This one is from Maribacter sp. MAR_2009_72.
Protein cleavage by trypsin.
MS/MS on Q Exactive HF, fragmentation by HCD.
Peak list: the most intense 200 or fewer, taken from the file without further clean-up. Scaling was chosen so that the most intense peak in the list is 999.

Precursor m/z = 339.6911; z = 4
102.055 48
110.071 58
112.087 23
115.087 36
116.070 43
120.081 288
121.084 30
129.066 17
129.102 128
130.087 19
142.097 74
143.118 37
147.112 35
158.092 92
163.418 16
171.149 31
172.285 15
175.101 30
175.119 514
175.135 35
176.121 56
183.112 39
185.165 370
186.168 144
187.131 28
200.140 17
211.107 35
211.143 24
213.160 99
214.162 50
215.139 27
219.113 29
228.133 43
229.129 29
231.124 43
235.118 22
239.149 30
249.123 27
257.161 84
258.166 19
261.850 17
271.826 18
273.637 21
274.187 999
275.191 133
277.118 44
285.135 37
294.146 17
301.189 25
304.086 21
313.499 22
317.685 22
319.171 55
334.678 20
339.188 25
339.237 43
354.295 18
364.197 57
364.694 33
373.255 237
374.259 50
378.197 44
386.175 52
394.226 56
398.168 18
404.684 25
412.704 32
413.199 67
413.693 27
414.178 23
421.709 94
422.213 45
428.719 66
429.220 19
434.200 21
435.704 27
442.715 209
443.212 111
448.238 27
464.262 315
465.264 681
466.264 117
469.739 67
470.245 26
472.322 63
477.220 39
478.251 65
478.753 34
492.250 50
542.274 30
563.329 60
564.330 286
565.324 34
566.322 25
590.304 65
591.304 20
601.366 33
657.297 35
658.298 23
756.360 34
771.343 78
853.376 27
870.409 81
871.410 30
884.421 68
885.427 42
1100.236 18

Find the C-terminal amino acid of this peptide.
Residue: arginine (R).

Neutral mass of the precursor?
M = (m/z − 1.00728) × 4 = 1354.735 Da.

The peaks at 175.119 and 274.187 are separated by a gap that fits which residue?
With a residue mass of 99.068, valine (V) matches the gap of 99.068.

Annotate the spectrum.
102.06: Imm-E, 110.07: Imm-H, 112.09: Imm-R-NH3, 120.08: Imm-F, 121.08: Imm-F iso1, 158.09: y(1)-NH3, 175.12: y(1), 176.12: y(1) iso1, 187.13: y(3)^2+, 200.14: a(2), 211.11: b(2)-NH3, 228.13: b(2), 249.12: FE-CO internal, 257.16: y(2)-NH3, 258.17: y(2)-NH3 iso1, 274.19: y(2), 275.19: y(2) iso1, 277.12: FE internal, 285.14: HF internal, 301.19: y(5)^2+, 373.26: y(3), 374.26: y(3) iso1, 378.20: b(6)^2+, 414.18: HFE internal, 434.20: b(7)-NH3^2+, 442.72: b(7)^2+, 472.32: y(4), 492.25: b(8)^2+, 542.27: KHFE internal, 590.30: b(5)-H2O, 591.30: b(5)-H2O iso1, 601.37: y(5), 884.42: b(7), 885.43: b(7) iso1

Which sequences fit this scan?
INDKHFEVVVR
Probability correct: 0.99

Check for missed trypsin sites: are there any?
No cut occurred after K4, so the count is 1.

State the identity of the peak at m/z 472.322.
The signal at m/z 472.322 corresponds to y(4), namely the last 4 residues (VVVR), charge 1+.